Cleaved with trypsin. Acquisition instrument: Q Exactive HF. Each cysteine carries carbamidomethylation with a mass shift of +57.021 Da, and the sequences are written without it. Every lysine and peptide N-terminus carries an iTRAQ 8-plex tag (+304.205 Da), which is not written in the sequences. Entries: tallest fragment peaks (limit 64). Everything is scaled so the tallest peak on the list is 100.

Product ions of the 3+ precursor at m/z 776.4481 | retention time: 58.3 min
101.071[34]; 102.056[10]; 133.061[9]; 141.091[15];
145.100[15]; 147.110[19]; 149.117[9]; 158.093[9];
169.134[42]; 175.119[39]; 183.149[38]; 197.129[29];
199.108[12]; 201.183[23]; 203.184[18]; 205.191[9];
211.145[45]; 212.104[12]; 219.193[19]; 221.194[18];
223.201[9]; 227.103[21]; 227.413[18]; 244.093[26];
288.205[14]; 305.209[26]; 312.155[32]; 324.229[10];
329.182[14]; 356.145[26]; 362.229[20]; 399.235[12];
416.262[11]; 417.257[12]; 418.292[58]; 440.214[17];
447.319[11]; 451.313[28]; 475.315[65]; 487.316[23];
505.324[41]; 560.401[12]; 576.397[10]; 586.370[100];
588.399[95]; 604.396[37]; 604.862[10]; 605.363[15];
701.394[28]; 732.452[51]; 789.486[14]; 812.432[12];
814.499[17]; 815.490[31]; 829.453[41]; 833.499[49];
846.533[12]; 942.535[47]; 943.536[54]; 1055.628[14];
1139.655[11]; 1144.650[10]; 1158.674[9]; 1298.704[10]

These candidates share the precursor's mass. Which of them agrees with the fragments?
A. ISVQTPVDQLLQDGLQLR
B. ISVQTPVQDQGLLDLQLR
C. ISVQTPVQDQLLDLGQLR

Candidate A. Number of matched b and y ions: 15 for A, 10 for B and 12 for C.

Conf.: 99%
Ion assignments: 101.071 -> imm(Q), 158.093 -> y1-NH3, 169.134 -> internal PV-CO, 175.119 -> y1, 197.129 -> internal PV, 199.108 -> internal TP, 244.093 -> internal DQ, 288.205 -> y2, 312.155 -> internal PVD, 329.182 -> internal VQT, 399.235 -> y3-NH3, 416.262 -> y3, 418.292 -> b1, 440.214 -> internal PVDQ, 487.316 -> b2-H2O, 505.324 -> b2, 576.397 -> a3, 586.370 -> y5, 604.396 -> b3, 701.394 -> y6, 732.452 -> b4, 812.432 -> y7-NH3, 815.490 -> b5-H2O, 829.453 -> y7, 833.499 -> b5, 942.535 -> y8, 943.536 -> y8 iso1, 1055.628 -> y9, 1144.650 -> b8, 1298.704 -> y11